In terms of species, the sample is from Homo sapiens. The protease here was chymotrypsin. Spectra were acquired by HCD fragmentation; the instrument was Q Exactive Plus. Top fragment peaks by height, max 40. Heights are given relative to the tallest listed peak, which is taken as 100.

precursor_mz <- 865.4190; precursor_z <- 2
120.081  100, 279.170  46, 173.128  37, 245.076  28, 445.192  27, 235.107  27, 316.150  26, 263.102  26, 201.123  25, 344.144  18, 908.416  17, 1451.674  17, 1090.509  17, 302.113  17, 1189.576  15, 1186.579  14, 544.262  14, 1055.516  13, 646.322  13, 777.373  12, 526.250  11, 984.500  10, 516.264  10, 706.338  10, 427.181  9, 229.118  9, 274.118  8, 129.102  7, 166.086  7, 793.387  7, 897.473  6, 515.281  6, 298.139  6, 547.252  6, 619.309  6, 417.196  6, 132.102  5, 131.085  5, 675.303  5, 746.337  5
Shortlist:
1. SLDEVMASKEVFDFL (secure, 99%)
Modifications: none | Formula: C78H120N16O26S | Error: -2.7 ppm | Protein match: Sterol carrier protein 2 (SCP2, P22307) | Residues: 205-219 | Neutral mass: 1728.823 Da | Stretches of unproven order: S1-L2, K9-E10, F12-D13
Annotated peaks:
- y1, 132.10
- y2, 279.17
- y7, 897.47
- y8, 984.50
- y10, 1186.58
- b2, 201.12
- b3, 316.15
- b4, 445.19
- b5, 544.26
- b6, 675.30
- b7, 746.34
- b10, 1090.51
- b11, 1189.58
- b13, 1451.67
- b3-H2O, 298.14
- b4-H2O, 427.18
- b5-H2O, 526.25
- a2, 173.13
- a4, 417.20
- a5, 516.26
- internal LD, 229.12
- internal FD-CO, 235.11
- internal DE, 245.08
- internal FD, 263.10
- internal DEV, 344.14
- imm F, 120.08